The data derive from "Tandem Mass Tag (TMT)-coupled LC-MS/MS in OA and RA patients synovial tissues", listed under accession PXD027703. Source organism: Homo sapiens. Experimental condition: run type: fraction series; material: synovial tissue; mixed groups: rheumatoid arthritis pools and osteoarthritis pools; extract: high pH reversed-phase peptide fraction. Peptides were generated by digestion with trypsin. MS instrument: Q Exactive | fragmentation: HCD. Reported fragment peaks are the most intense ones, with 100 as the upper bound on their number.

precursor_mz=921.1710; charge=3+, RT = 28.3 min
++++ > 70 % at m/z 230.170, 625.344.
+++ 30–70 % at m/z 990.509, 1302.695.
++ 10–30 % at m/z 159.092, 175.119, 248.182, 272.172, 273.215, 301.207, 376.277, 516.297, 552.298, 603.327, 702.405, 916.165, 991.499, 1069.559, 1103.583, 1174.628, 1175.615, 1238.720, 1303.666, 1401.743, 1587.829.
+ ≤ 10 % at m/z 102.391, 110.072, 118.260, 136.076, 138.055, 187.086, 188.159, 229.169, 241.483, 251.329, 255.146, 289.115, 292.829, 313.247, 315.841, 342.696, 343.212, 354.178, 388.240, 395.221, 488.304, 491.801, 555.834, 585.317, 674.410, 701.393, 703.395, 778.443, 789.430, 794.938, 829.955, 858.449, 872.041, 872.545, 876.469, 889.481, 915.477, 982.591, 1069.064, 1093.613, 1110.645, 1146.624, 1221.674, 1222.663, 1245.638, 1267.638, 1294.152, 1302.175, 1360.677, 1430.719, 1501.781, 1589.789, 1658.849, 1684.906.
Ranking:
#1 [TMT6plex]-ASQSVSSNLAWYQQK[TMT6plex]PGQAPR (secure)
Elemental formula: C116[13C]8H195N33[15N]2O36 | Calculated monoisotopic mass: 2760.4713 Da | Precursor error: +7.2 ppm | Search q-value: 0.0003
Peak labels:
immonium Y	136.076
immonium W	159.092
y1+	175.119
tag ion	230.170
y2-NH3+	255.146
y2+	272.172
a1+	273.215
int(SSN)	289.115
b1+	301.207
y3+	343.212
int(PGQA)	354.178
b2+	388.240
a3+	488.304
y7++	491.801
b3+	516.297
y8++	555.834
b4-H2O+	585.317
b4+	603.327
y6+	625.344
y10++	701.393
b5+	702.405
b6+	789.430
y12++	829.955
b7-H2O+	858.449
b7+	876.469
p-NH3+++	915.477
y7+	982.591
b8+	990.509
b15++	1069.064
b15++ isotope	1069.559
y8-NH3+	1093.613
b9+	1103.583
y8+	1110.645
b10+	1174.628
y9-NH3+	1221.674
y9+	1238.720
b19++	1245.638
y11+	1587.829